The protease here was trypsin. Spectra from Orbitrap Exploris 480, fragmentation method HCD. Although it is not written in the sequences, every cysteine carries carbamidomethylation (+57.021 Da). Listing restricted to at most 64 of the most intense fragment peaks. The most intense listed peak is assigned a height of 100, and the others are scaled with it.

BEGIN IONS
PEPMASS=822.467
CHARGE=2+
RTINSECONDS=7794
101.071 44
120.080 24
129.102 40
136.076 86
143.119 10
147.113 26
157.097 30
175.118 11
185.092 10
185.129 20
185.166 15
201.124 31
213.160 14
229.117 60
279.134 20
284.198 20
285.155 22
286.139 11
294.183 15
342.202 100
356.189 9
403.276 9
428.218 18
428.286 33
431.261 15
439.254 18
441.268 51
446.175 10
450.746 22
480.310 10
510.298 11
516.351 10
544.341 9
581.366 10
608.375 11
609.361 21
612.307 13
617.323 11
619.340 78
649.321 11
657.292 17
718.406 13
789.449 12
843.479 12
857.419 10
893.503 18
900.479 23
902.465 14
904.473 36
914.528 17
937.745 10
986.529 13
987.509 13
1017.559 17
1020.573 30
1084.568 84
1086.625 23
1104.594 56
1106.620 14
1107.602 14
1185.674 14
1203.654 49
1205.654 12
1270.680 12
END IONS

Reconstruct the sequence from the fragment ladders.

With m/z 822.467 and charge 2+, the precursor has a neutral mass of 1642.919 Da.

Start at 19.018 (water plus a proton) and follow the y series from the C-terminus:
y1 147.113: +128.095 = K
y2 294.183: +147.070 = F
y 619.340: +325.157 = a gap, left open
y 718.406: +99.066 = V
y 789.449: +71.043 = A
y 904.473: +115.024 = D
y 1017.559: +113.086 = L/I
y 1104.594: +87.035 = S
y 1203.654: +99.060 = V
Last y ion to whole peptide (MH+): 440.27 = a gap, left open

b ions read from the N-terminal end; the starting point is a proton (1.007):
b2 229.117: +228.110 = a mass that would fit D + L/I, or E + V, or M + P
b3 342.202: +113.085 = L/I
b4 441.268: +99.066 = V

Together the steps give <228.110>LVVSLDAV<325.157>FK, with each open stretch written as its mass. Mass does not tell L from I, so L stands for either.

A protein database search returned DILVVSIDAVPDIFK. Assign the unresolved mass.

DI weighs 228.111, for the gap of 228.110.
PDI weighs 325.164, for the gap of 325.157.
Its calculated mass is 1642.918 Da, and the precursor gives 1642.919.

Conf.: 0.99
Fragment assignments: 147.113 is y_1; 294.183 is y_2; 619.340 is y_5; 718.406 is y_6; 789.449 is y_7; 904.473 is y_8; 1017.559 is y_9; 1104.594 is y_10; 1203.654 is y_11; 229.117 is b_2; 342.202 is b_3; 441.268 is b_4; 129.102 is y_1-H2O; 609.361 is b_6-H2O; 201.124 is a_2; 286.139 is internal DAV; 120.080 is imm. F